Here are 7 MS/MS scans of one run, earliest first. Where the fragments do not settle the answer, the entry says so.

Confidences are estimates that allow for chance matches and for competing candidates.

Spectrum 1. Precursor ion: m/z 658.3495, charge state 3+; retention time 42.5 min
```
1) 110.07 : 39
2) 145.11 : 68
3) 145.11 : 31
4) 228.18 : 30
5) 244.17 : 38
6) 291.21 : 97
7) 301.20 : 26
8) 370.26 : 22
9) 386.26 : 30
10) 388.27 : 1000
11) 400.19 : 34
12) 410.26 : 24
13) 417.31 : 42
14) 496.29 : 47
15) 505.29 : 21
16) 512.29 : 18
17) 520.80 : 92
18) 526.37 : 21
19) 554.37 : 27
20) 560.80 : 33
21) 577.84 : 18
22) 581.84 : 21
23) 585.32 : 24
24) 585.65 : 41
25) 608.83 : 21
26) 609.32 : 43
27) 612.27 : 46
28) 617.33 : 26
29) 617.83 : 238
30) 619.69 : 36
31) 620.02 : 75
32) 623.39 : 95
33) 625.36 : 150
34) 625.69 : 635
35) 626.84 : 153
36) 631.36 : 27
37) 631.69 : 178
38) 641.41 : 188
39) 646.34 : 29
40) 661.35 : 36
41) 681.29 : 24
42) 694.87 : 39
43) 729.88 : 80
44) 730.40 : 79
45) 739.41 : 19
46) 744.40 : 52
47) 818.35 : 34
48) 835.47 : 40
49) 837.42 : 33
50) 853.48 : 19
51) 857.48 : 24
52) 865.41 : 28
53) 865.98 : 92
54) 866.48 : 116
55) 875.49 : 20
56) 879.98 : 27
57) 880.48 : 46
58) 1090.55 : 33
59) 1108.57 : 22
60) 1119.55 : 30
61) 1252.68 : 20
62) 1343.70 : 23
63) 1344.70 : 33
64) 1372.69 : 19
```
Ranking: {"[iTRAQ4plex]-K[iTRAQ4plex]HS[Phospho]PDRQDGPVPK[iTRAQ4plex]": "near certain, 99%"}
Theoretical neutral mass: 1972.0257 Da
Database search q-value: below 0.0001
Annotated peaks:
```
1) 110.07 : 39 <imm. H>
2) 145.11 : 68 <tag ion>
3) 145.11 : 31 <unassigned>
4) 228.18 : 30 <unassigned>
5) 244.17 : 38 <unassigned>
6) 291.21 : 97 <y1>
7) 301.20 : 26 <unassigned>
8) 370.26 : 22 <y2-H2O>
9) 386.26 : 30 <unassigned>
10) 388.27 : 1000 <y2>
11) 400.19 : 34 <internal DRQ>
12) 410.26 : 24 <unassigned>
13) 417.31 : 42 <b1>
14) 496.29 : 47 <b6-H3PO4^2>
15) 505.29 : 21 <unassigned>
16) 512.29 : 18 <y8-NH3^2>
17) 520.80 : 92 <y8^2>
18) 526.37 : 21 <a2>
19) 554.37 : 27 <b2>
20) 560.80 : 33 <unassigned>
21) 577.84 : 18 <unassigned>
22) 581.84 : 21 <unassigned>
23) 585.32 : 24 <unassigned>
24) 585.65 : 41 <unassigned>
25) 608.83 : 21 <unassigned>
26) 609.32 : 43 <unassigned>
27) 612.27 : 46 <internal PDRQD>
28) 617.33 : 26 <unassigned>
29) 617.83 : 238 <b8-H3PO4^2>
30) 619.69 : 36 <unassigned>
31) 620.02 : 75 <unassigned>
32) 623.39 : 95 <b3-H3PO4>
33) 625.36 : 150 <unassigned>
34) 625.69 : 635 <parent-H3PO4^3>
35) 626.84 : 153 <y10^2>
36) 631.36 : 27 <unassigned>
37) 631.69 : 178 <unassigned>
38) 641.41 : 188 <y5>
39) 646.34 : 29 <b9-H3PO4^2>
40) 661.35 : 36 <y11-H3PO4^2>
41) 681.29 : 24 <unassigned>
42) 694.87 : 39 <b10-H3PO4^2>
43) 729.88 : 80 <y12-H3PO4^2>
44) 730.40 : 79 <unassigned>
45) 739.41 : 19 <y6-NH3>
46) 744.40 : 52 <b11-H3PO4^2>
47) 818.35 : 34 <unassigned>
48) 835.47 : 40 <b5-H3PO4>
49) 837.42 : 33 <unassigned>
50) 853.48 : 19 <unassigned>
51) 857.48 : 24 <unassigned>
52) 865.41 : 28 <unassigned>
53) 865.98 : 92 <unassigned>
54) 866.48 : 116 <y7-H2O>
55) 875.49 : 20 <unassigned>
56) 879.98 : 27 <unassigned>
57) 880.48 : 46 <unassigned>
58) 1090.55 : 33 <unassigned>
59) 1108.57 : 22 <unassigned>
60) 1119.55 : 30 <unassigned>
61) 1252.68 : 20 <y10>
62) 1343.70 : 23 <unassigned>
63) 1344.70 : 33 <unassigned>
64) 1372.69 : 19 <unassigned>
```

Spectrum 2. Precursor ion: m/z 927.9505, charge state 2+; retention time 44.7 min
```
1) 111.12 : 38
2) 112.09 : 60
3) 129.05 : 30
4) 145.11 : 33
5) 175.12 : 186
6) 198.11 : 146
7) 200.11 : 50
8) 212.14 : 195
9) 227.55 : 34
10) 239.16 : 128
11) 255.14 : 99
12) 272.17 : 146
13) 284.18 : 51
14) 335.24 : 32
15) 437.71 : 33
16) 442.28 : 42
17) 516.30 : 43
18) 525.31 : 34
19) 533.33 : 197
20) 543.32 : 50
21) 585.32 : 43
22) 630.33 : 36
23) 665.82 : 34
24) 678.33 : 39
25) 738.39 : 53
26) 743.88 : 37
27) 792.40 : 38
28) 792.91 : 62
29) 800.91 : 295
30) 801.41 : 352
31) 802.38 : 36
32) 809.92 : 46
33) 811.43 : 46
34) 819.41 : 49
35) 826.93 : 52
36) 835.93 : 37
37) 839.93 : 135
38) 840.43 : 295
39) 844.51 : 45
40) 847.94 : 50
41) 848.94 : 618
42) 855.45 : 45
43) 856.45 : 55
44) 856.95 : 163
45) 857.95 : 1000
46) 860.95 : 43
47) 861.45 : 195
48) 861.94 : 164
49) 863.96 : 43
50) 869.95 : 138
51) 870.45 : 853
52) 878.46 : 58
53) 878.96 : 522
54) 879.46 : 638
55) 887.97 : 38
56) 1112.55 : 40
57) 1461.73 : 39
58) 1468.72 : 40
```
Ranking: {"[iTRAQ4plex]-RTNSSEQERT[Phospho]GLPR": "long shot, 35%", "[iTRAQ4plex]-RTNS[Phospho]SEQERTGLPR": "long shot, 35%", "[iTRAQ4plex]-RTNSS[Phospho]EQERTGLPR": "long shot, 30%"}
The peaks do not settle the modification site.
Annotated peaks, assuming the first:
```
1) 111.12 : 38 <unassigned>
2) 112.09 : 60 <imm. R-NH3>
3) 129.05 : 30 <unassigned>
4) 145.11 : 33 <tag ion>
5) 175.12 : 186 <y1>
6) 198.11 : 146 <unassigned>
7) 200.11 : 50 <unassigned>
8) 212.14 : 195 <unassigned>
9) 227.55 : 34 <unassigned>
10) 239.16 : 128 <unassigned>
11) 255.14 : 99 <y2-NH3>
12) 272.17 : 146 <y2>
13) 284.18 : 51 <unassigned>
14) 335.24 : 32 <unassigned>
15) 437.71 : 33 <unassigned>
16) 442.28 : 42 <y4>
17) 516.30 : 43 <b3>
18) 525.31 : 34 <y5-H3PO4>
19) 533.33 : 197 <unassigned>
20) 543.32 : 50 <unassigned>
21) 585.32 : 43 <b4-H2O>
22) 630.33 : 36 <unassigned>
23) 665.82 : 34 <unassigned>
24) 678.33 : 39 <y12-H3PO4^2>
25) 738.39 : 53 <unassigned>
26) 743.88 : 37 <unassigned>
27) 792.40 : 38 <unassigned>
28) 792.91 : 62 <unassigned>
29) 800.91 : 295 <unassigned>
30) 801.41 : 352 <unassigned>
31) 802.38 : 36 <b6-NH3>
32) 809.92 : 46 <unassigned>
33) 811.43 : 46 <unassigned>
34) 819.41 : 49 <b6>
35) 826.93 : 52 <unassigned>
36) 835.93 : 37 <unassigned>
37) 839.93 : 135 <unassigned>
38) 840.43 : 295 <unassigned>
39) 844.51 : 45 <unassigned>
40) 847.94 : 50 <unassigned>
41) 848.94 : 618 <unassigned>
42) 855.45 : 45 <unassigned>
43) 856.45 : 55 <unassigned>
44) 856.95 : 163 <unassigned>
45) 857.95 : 1000 <unassigned>
46) 860.95 : 43 <unassigned>
47) 861.45 : 195 <unassigned>
48) 861.94 : 164 <unassigned>
49) 863.96 : 43 <unassigned>
50) 869.95 : 138 <unassigned>
51) 870.45 : 853 <unassigned>
52) 878.46 : 58 <unassigned>
53) 878.96 : 522 <parent-H3PO4^2>
54) 879.46 : 638 <parent-H3PO4^2 isotope>
55) 887.97 : 38 <unassigned>
56) 1112.55 : 40 <unassigned>
57) 1461.73 : 39 <unassigned>
58) 1468.72 : 40 <unassigned>
```

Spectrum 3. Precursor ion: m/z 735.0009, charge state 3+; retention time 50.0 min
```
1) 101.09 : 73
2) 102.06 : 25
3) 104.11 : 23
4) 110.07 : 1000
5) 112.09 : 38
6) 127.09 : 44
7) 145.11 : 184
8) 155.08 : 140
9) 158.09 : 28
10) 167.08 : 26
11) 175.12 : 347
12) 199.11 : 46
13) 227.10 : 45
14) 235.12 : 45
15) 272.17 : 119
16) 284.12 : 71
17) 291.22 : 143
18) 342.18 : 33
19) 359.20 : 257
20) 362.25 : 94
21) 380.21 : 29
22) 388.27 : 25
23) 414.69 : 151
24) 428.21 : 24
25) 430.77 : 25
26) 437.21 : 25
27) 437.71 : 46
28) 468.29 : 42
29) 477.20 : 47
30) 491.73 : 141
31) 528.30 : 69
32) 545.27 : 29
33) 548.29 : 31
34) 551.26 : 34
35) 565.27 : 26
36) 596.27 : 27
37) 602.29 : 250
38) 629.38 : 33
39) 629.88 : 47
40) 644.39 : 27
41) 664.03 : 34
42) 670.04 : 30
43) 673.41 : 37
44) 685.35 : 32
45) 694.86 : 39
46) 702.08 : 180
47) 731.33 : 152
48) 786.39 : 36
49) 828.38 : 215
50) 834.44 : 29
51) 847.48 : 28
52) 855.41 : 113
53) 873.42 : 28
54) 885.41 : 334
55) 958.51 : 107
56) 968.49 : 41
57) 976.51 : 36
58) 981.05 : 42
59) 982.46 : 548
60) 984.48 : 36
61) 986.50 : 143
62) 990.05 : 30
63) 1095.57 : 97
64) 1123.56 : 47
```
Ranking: {"[iTRAQ4plex]-T[Phospho]RGSEESLHPGPEGGEPSR": "toss-up, 45%", "[iTRAQ4plex]-TRGS[Phospho]EESLHPGPEGGEPSR": "long shot, 35%", "[iTRAQ4plex]-TRGSEES[Phospho]LHPGPEGGEPSR": "long shot, 15%"}
The peaks do not settle the modification site.
Annotated peaks, assuming the first:
```
1) 101.09 : 73 <unassigned>
2) 102.06 : 25 <imm. E>
3) 104.11 : 23 <unassigned>
4) 110.07 : 1000 <imm. H>
5) 112.09 : 38 <imm. R-NH3>
6) 127.09 : 44 <internal PG-CO>
7) 145.11 : 184 <tag ion>
8) 155.08 : 140 <internal PG>
9) 158.09 : 28 <y1-NH3>
10) 167.08 : 26 <unassigned>
11) 175.12 : 347 <y1>
12) 199.11 : 46 <internal PE-CO>
13) 227.10 : 45 <internal PE>
14) 235.12 : 45 <internal HP>
15) 272.17 : 119 <unassigned>
16) 284.12 : 71 <internal GPE>
17) 291.22 : 143 <unassigned>
18) 342.18 : 33 <y3-NH3>
19) 359.20 : 257 <y3>
20) 362.25 : 94 <unassigned>
21) 380.21 : 29 <unassigned>
22) 388.27 : 25 <unassigned>
23) 414.69 : 151 <y8^2>
24) 428.21 : 24 <unassigned>
25) 430.77 : 25 <unassigned>
26) 437.21 : 25 <b7-H3PO4^2>
27) 437.71 : 46 <unassigned>
28) 468.29 : 42 <unassigned>
29) 477.20 : 47 <b7-H2O^2>
30) 491.73 : 141 <y10^2>
31) 528.30 : 69 <b4-H3PO4>
32) 545.27 : 29 <y5>
33) 548.29 : 31 <unassigned>
34) 551.26 : 34 <y11-H2O^2>
35) 565.27 : 26 <unassigned>
36) 596.27 : 27 <unassigned>
37) 602.29 : 250 <y6>
38) 629.38 : 33 <unassigned>
39) 629.88 : 47 <unassigned>
40) 644.39 : 27 <unassigned>
41) 664.03 : 34 <unassigned>
42) 670.04 : 30 <unassigned>
43) 673.41 : 37 <unassigned>
44) 685.35 : 32 <unassigned>
45) 694.86 : 39 <unassigned>
46) 702.08 : 180 <unassigned>
47) 731.33 : 152 <y7>
48) 786.39 : 36 <b6-H3PO4>
49) 828.38 : 215 <y8>
50) 834.44 : 29 <unassigned>
51) 847.48 : 28 <unassigned>
52) 855.41 : 113 <unassigned>
53) 873.42 : 28 <b7-H3PO4>
54) 885.41 : 334 <y9>
55) 958.51 : 107 <unassigned>
56) 968.49 : 41 <unassigned>
57) 976.51 : 36 <unassigned>
58) 981.05 : 42 <unassigned>
59) 982.46 : 548 <y10>
60) 984.48 : 36 <unassigned>
61) 986.50 : 143 <b8-H3PO4>
62) 990.05 : 30 <unassigned>
63) 1095.57 : 97 <unassigned>
64) 1123.56 : 47 <b9-H3PO4>
```

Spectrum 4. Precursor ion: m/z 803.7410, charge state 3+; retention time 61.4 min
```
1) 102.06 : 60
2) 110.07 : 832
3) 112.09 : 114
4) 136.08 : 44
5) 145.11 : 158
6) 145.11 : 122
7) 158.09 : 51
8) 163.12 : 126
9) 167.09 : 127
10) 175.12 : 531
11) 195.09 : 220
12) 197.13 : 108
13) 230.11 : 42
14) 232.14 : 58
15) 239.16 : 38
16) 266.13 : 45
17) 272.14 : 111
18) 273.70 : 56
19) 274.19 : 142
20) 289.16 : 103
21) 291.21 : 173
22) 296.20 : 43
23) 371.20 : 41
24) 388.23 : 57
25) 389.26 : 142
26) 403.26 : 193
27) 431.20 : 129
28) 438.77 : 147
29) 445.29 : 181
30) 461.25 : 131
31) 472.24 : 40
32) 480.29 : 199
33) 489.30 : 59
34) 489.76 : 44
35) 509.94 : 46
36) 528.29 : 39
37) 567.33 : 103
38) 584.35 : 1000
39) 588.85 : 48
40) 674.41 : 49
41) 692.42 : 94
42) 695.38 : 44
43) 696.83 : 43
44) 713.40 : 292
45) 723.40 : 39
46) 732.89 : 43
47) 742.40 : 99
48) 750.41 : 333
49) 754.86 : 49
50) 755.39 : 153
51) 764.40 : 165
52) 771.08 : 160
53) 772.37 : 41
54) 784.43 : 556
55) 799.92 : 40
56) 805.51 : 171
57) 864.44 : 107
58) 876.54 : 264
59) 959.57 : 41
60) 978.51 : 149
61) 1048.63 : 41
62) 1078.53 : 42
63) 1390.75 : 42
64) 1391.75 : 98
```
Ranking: {"[iTRAQ4plex]-TK[iTRAQ4plex]SSLATASS[Phospho]EGHAEPVVNR": "toss-up, 50%", "[iTRAQ4plex]-TK[iTRAQ4plex]SSLATAS[Phospho]SEGHAEPVVNR": "toss-up, 40%", "[iTRAQ4plex]-TK[iTRAQ4plex]SSLAT[Phospho]ASSEGHAEPVVNR": "long shot, 10%"}
The peaks do not settle the modification site.
Annotated peaks, assuming the first:
```
1) 102.06 : 60 <imm. E>
2) 110.07 : 832 <imm. H>
3) 112.09 : 114 <imm. R-NH3>
4) 136.08 : 44 <unassigned>
5) 145.11 : 158 <tag ion>
6) 145.11 : 122 <unassigned>
7) 158.09 : 51 <y1-NH3>
8) 163.12 : 126 <unassigned>
9) 167.09 : 127 <internal GH-CO>
10) 175.12 : 531 <y1>
11) 195.09 : 220 <internal GH>
12) 197.13 : 108 <internal PV>
13) 230.11 : 42 <unassigned>
14) 232.14 : 58 <unassigned>
15) 239.16 : 38 <unassigned>
16) 266.13 : 45 <internal GHA>
17) 272.14 : 111 <y2-NH3>
18) 273.70 : 56 <unassigned>
19) 274.19 : 142 <unassigned>
20) 289.16 : 103 <y2>
21) 291.21 : 173 <unassigned>
22) 296.20 : 43 <internal PVV>
23) 371.20 : 41 <y3-NH3>
24) 388.23 : 57 <y3>
25) 389.26 : 142 <unassigned>
26) 403.26 : 193 <b5^2>
27) 431.20 : 129 <unassigned>
28) 438.77 : 147 <b6^2>
29) 445.29 : 181 <unassigned>
30) 461.25 : 131 <y8^2>
31) 472.24 : 40 <unassigned>
32) 480.29 : 199 <b7-H2O^2>
33) 489.30 : 59 <b7^2>
34) 489.76 : 44 <y9^2>
35) 509.94 : 46 <unassigned>
36) 528.29 : 39 <unassigned>
37) 567.33 : 103 <y5-NH3>
38) 584.35 : 1000 <y5>
39) 588.85 : 48 <unassigned>
40) 674.41 : 49 <b4-H2O>
41) 692.42 : 94 <b4>
42) 695.38 : 44 <y6-H2O>
43) 696.83 : 43 <unassigned>
44) 713.40 : 292 <y6>
45) 723.40 : 39 <unassigned>
46) 732.89 : 43 <unassigned>
47) 742.40 : 99 <unassigned>
48) 750.41 : 333 <unassigned>
49) 754.86 : 49 <unassigned>
50) 755.39 : 153 <unassigned>
51) 764.40 : 165 <b13-H3PO4^2>
52) 771.08 : 160 <parent-H3PO4^3>
53) 772.37 : 41 <unassigned>
54) 784.43 : 556 <y7>
55) 799.92 : 40 <b14-H3PO4^2>
56) 805.51 : 171 <b5>
57) 864.44 : 107 <b15-H3PO4^2>
58) 876.54 : 264 <b6>
59) 959.57 : 41 <b7-H2O>
60) 978.51 : 149 <y9>
61) 1048.63 : 41 <b8>
62) 1078.53 : 42 <unassigned>
63) 1390.75 : 42 <b12-H3PO4>
64) 1391.75 : 98 <unassigned>
```

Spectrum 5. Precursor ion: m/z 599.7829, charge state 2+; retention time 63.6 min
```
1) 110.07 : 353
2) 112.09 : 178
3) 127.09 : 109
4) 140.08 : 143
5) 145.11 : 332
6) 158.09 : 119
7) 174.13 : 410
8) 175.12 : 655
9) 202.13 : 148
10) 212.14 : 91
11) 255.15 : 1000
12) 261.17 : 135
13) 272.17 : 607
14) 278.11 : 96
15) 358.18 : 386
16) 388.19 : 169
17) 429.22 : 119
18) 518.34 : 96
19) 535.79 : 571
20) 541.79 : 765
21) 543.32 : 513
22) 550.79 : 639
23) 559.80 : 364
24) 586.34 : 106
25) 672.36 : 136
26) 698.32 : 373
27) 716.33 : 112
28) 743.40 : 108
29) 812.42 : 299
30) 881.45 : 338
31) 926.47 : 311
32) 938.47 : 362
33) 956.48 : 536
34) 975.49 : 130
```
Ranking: {"[iTRAQ4plex]-GSS[Phospho]AESALPR": "very likely, 95%", "[iTRAQ4plex]-GS[Phospho]SAESALPR": "long shot, 5%"}
The peaks do not settle the modification site.
Theoretical neutral mass: 1197.5513 Da
Annotated peaks, assuming the first:
```
1) 110.07 : 353 <unassigned>
2) 112.09 : 178 <imm. R-NH3>
3) 127.09 : 109 <unassigned>
4) 140.08 : 143 <unassigned>
5) 145.11 : 332 <tag ion>
6) 158.09 : 119 <y1-NH3>
7) 174.13 : 410 <a1>
8) 175.12 : 655 <y1>
9) 202.13 : 148 <b1>
10) 212.14 : 91 <unassigned>
11) 255.15 : 1000 <y2-NH3>
12) 261.17 : 135 <a2>
13) 272.17 : 607 <y2>
14) 278.11 : 96 <unassigned>
15) 358.18 : 386 <b3-H3PO4>
16) 388.19 : 169 <unassigned>
17) 429.22 : 119 <b4-H3PO4>
18) 518.34 : 96 <unassigned>
19) 535.79 : 571 <unassigned>
20) 541.79 : 765 <unassigned>
21) 543.32 : 513 <y5>
22) 550.79 : 639 <parent-H3PO4^2>
23) 559.80 : 364 <unassigned>
24) 586.34 : 106 <unassigned>
25) 672.36 : 136 <y6>
26) 698.32 : 373 <unassigned>
27) 716.33 : 112 <b7-H3PO4>
28) 743.40 : 108 <y7>
29) 812.42 : 299 <y8-H3PO4>
30) 881.45 : 338 <unassigned>
31) 926.47 : 311 <b9-H3PO4>
32) 938.47 : 362 <unassigned>
33) 956.48 : 536 <unassigned>
34) 975.49 : 130 <unassigned>
```

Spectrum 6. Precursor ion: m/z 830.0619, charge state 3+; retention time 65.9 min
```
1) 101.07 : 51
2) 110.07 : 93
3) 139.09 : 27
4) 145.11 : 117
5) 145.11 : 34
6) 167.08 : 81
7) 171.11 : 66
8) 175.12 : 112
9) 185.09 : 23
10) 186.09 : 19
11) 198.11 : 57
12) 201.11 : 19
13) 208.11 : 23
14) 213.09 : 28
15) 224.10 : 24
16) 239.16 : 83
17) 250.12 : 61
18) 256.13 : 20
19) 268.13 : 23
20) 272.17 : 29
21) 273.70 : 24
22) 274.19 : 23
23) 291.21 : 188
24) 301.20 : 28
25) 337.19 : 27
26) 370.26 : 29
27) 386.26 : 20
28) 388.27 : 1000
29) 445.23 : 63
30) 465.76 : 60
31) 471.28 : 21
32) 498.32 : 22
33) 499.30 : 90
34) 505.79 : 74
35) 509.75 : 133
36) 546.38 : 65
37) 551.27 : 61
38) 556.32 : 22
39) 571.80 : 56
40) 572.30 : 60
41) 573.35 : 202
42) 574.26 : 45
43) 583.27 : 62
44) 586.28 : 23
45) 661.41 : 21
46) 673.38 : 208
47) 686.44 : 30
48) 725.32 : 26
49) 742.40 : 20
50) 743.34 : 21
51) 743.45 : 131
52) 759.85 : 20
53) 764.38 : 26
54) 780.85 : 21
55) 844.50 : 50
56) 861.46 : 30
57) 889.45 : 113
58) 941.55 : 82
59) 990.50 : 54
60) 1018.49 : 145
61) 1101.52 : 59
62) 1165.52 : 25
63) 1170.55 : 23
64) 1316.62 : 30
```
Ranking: {"[iTRAQ4plex]-RLSGDSEEM[Oxidation]SQS[Phospho]PTGLGQPK[iTRAQ4plex]": "very likely, 90%", "[iTRAQ4plex]-RLSGDSEEM[Oxidation]S[Phospho]QSPTGLGQPK[iTRAQ4plex]": "long shot, 5%"}
The peaks do not settle the modification site.
Theoretical neutral mass: 2487.1556 Da
Annotated peaks, assuming the first:
```
1) 101.07 : 51 <imm. Q>
2) 110.07 : 93 <unassigned>
3) 139.09 : 27 <unassigned>
4) 145.11 : 117 <tag ion>
5) 145.11 : 34 <unassigned>
6) 167.08 : 81 <unassigned>
7) 171.11 : 66 <internal GL>
8) 175.12 : 112 <unassigned>
9) 185.09 : 23 <unassigned>
10) 186.09 : 19 <internal GQ>
11) 198.11 : 57 <unassigned>
12) 201.11 : 19 <unassigned>
13) 208.11 : 23 <unassigned>
14) 213.09 : 28 <unassigned>
15) 224.10 : 24 <unassigned>
16) 239.16 : 83 <unassigned>
17) 250.12 : 61 <unassigned>
18) 256.13 : 20 <internal PTG>
19) 268.13 : 23 <unassigned>
20) 272.17 : 29 <unassigned>
21) 273.70 : 24 <unassigned>
22) 274.19 : 23 <y1-NH3>
23) 291.21 : 188 <y1>
24) 301.20 : 28 <unassigned>
25) 337.19 : 27 <b5^2>
26) 370.26 : 29 <y2-H2O>
27) 386.26 : 20 <unassigned>
28) 388.27 : 1000 <y2>
29) 445.23 : 63 <b7^2>
30) 465.76 : 60 <unassigned>
31) 471.28 : 21 <y8^2>
32) 498.32 : 22 <y3-H2O>
33) 499.30 : 90 <y3-NH3>
34) 505.79 : 74 <y9-H3PO4^2>
35) 509.75 : 133 <b8^2>
36) 546.38 : 65 <unassigned>
37) 551.27 : 61 <unassigned>
38) 556.32 : 22 <y4-NH3>
39) 571.80 : 56 <unassigned>
40) 572.30 : 60 <unassigned>
41) 573.35 : 202 <y4>
42) 574.26 : 45 <b9-H2O^2>
43) 583.27 : 62 <b9^2>
44) 586.28 : 23 <unassigned>
45) 661.41 : 21 <unassigned>
46) 673.38 : 208 <b5>
47) 686.44 : 30 <y5>
48) 725.32 : 26 <b12-H3PO4^2>
49) 742.40 : 20 <b6-H2O>
50) 743.34 : 21 <unassigned>
51) 743.45 : 131 <y6>
52) 759.85 : 20 <unassigned>
53) 764.38 : 26 <unassigned>
54) 780.85 : 21 <unassigned>
55) 844.50 : 50 <y7>
56) 861.46 : 30 <a7>
57) 889.45 : 113 <b7>
58) 941.55 : 82 <y8>
59) 990.50 : 54 <a8>
60) 1018.49 : 145 <b8>
61) 1101.52 : 59 <b9-CH4SO>
62) 1165.52 : 25 <b9>
63) 1170.55 : 23 <unassigned>
64) 1316.62 : 30 <b11-CH4SO>
```

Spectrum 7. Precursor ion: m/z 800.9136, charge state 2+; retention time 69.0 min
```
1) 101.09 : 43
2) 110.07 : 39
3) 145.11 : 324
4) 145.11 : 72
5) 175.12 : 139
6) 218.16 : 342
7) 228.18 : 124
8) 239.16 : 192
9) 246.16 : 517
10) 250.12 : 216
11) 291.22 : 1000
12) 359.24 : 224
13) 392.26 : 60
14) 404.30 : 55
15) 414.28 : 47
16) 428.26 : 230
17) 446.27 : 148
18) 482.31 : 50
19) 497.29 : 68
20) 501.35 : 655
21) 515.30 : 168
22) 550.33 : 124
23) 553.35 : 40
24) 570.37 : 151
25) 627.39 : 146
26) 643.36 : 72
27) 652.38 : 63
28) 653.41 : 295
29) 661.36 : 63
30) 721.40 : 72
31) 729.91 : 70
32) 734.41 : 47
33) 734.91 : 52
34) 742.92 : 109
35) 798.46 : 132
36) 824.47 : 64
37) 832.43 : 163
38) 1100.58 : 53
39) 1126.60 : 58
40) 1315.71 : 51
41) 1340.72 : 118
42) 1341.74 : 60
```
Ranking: {"[iTRAQ4plex]-TLSSQGNTS[Phospho]PLK[iTRAQ4plex]": "near certain, 98%"}
Theoretical neutral mass: 1599.8113 Da
Annotated peaks:
```
1) 101.09 : 43 <unassigned>
2) 110.07 : 39 <unassigned>
3) 145.11 : 324 <tag ion>
4) 145.11 : 72 <unassigned>
5) 175.12 : 139 <unassigned>
6) 218.16 : 342 <a1>
7) 228.18 : 124 <unassigned>
8) 239.16 : 192 <unassigned>
9) 246.16 : 517 <b1>
10) 250.12 : 216 <unassigned>
11) 291.22 : 1000 <y1>
12) 359.24 : 224 <b2>
13) 392.26 : 60 <unassigned>
14) 404.30 : 55 <y2>
15) 414.28 : 47 <unassigned>
16) 428.26 : 230 <b3-H2O>
17) 446.27 : 148 <b3>
18) 482.31 : 50 <unassigned>
19) 497.29 : 68 <unassigned>
20) 501.35 : 655 <y3>
21) 515.30 : 168 <b4-H2O>
22) 550.33 : 124 <unassigned>
23) 553.35 : 40 <unassigned>
24) 570.37 : 151 <y4-H3PO4>
25) 627.39 : 146 <unassigned>
26) 643.36 : 72 <b5-H2O>
27) 652.38 : 63 <unassigned>
28) 653.41 : 295 <unassigned>
29) 661.36 : 63 <b5>
30) 721.40 : 72 <unassigned>
31) 729.91 : 70 <unassigned>
32) 734.41 : 47 <unassigned>
33) 734.91 : 52 <unassigned>
34) 742.92 : 109 <unassigned>
35) 798.46 : 132 <unassigned>
36) 824.47 : 64 <unassigned>
37) 832.43 : 163 <b7>
38) 1100.58 : 53 <unassigned>
39) 1126.60 : 58 <unassigned>
40) 1315.71 : 51 <unassigned>
41) 1340.72 : 118 <unassigned>
42) 1341.74 : 60 <unassigned>
```

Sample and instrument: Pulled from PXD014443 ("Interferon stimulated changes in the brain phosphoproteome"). Sample origin: Mus musculus. Urea/thiourea lysis, reduction/alkylation, trypsin digestion, 4-plex iTRAQ labelling, phosphopeptide enrichment into single, multi and non-phosphorylated pools, offline HILIC fractionation (10 fractions), DDA on Q Exactive Plus. Experimental condition: material: primary astrocytes; extract: singly phosphorylated peptides; fraction: 2. The proteins underwent trypsin digestion.